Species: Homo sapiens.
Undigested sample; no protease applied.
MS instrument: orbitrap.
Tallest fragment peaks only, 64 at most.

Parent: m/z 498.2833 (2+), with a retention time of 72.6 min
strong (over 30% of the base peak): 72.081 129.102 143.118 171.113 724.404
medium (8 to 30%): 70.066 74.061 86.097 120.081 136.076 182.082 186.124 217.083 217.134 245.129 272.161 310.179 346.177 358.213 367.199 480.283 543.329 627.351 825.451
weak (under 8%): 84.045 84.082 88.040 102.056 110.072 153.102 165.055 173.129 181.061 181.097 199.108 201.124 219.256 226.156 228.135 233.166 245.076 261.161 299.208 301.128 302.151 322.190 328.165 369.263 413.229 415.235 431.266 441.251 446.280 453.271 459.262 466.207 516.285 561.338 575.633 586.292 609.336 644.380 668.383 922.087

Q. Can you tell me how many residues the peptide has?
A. 9 amino acid residues.

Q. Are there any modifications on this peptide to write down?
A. No.

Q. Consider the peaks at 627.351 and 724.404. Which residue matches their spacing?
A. gap=97.053; residue=proline (P); residue mass=97.053

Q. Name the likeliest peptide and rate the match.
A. AVTPFLGKY
Estimated confidence: very high

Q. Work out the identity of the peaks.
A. 171.11 is b2, 143.12 is a2, 724.40 is y6, 72.08 is Imm-V, 186.12 is internal GK, 480.28 is y4, 136.08 is Imm-Y, 245.13 is internal PF, 367.20 is y3, 120.08 is Imm-F, 70.07 is Imm-P, 627.35 is y5, 272.16 is b3, 86.10 is Imm-L/I, 74.06 is Imm-T, 825.45 is y7, 182.08 is y1, 358.21 is internal PFL, 217.13 is internal PF-CO, 543.33 is internal PFLGK, 346.18 is internal TPF, 310.18 is y2, 84.08 is Imm-K-NH3, 299.21 is internal LGK, 199.11 is internal TP, 415.24 is internal PFLG, 201.12 is internal VT, 459.26 is internal TPFL, 181.10 is internal TP-H2O, 328.17 is internal TPF-H2O, 233.17 is internal FL-CO, 413.23 is y7²⁺, 516.29 is b5, 446.28 is internal FLGK, 668.38 is b7-H2O, 261.16 is internal FL, 153.10 is b2-H2O, 173.13 is internal VT-CO

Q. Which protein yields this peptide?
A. Glycerol-3-phosphate acyltransferase 2, mitochondrial (GPAT2, Q6NUI2), residues 35 to 43.

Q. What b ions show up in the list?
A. b2, b3 and b5.

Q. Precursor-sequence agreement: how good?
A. The theoretical m/z is 498.2817, which gives an error of +3.3 ppm.

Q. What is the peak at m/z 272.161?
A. Identity of m/z 272.161: b3 - the first 3 residues (AVT), charge 1+.